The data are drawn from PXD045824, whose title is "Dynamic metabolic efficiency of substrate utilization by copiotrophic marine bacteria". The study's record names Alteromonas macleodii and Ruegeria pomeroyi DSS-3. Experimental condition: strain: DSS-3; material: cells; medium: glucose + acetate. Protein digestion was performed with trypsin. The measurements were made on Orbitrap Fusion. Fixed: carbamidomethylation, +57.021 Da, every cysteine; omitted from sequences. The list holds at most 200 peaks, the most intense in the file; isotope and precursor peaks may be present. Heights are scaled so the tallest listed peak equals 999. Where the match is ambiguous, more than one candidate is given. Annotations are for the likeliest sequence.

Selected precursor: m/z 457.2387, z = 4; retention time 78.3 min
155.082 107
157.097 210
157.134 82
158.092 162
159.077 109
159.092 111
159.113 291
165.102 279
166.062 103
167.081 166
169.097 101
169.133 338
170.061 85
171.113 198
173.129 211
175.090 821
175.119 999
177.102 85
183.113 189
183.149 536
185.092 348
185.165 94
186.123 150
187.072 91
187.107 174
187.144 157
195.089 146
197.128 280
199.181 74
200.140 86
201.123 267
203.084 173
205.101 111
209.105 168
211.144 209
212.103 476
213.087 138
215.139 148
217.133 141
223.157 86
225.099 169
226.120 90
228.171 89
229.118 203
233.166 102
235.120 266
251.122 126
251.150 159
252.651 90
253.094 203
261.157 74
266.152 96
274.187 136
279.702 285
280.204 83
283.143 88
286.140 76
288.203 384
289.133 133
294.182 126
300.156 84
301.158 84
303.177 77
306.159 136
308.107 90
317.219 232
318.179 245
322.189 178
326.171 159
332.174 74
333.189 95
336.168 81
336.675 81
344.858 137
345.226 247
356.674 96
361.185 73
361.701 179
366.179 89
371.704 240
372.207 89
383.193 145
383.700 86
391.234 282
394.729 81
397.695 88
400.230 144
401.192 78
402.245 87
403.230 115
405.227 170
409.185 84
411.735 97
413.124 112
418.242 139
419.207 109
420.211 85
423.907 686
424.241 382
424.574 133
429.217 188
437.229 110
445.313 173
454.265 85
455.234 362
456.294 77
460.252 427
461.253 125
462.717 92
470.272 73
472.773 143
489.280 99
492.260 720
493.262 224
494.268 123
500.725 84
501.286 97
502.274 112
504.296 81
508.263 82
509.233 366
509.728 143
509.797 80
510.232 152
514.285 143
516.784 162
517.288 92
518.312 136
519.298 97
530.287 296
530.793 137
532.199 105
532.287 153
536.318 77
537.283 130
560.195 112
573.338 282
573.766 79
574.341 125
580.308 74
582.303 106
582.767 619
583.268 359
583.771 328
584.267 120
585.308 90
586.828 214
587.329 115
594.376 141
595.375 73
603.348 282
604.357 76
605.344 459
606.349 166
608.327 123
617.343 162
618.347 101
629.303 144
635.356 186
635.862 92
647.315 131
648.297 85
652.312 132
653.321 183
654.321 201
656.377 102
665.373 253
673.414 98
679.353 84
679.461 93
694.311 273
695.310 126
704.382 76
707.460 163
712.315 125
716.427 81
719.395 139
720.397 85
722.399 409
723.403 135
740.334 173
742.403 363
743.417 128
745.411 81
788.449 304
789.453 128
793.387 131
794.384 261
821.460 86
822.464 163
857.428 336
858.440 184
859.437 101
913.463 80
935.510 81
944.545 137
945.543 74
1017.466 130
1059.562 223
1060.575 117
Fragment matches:
y_2: 261.157
y_3: 318.179
y_4: 455.234
y_6: 665.373
y_6^2: 333.189
y_7: 722.399
y_7^2: 361.701
y_8: 821.460
y_9: 935.510
y_10^2: 516.784
y_10^3: 344.858
b_2: 213.087
b_6: 647.315
b_7: 794.384
b_7^2: 397.695
y_4-18: 437.229
b_6-18: 629.303
a_2: 185.092
y_10^2 13C: 517.288
y_7 13C: 723.403
Rank 1: DPPHSIFPNVGPIHGNK
How sure: 0.90
Other contenders: none found
Elemental formula: C83H124N24O23
Mass error: -0.8 ppm
Share of listed intensity explained: 10%
Bonds covered: 10 of 16
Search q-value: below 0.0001
Taxon: Ruegeria pomeroyi
Likely interfering peptide: VDGHVDAVLDAVR [z=3] - y_1 175.119, y_2 274.187, y_3 345.226, b_4 409.185, y_4 460.252, y_5 573.338, b_7 694.311, b_8 793.387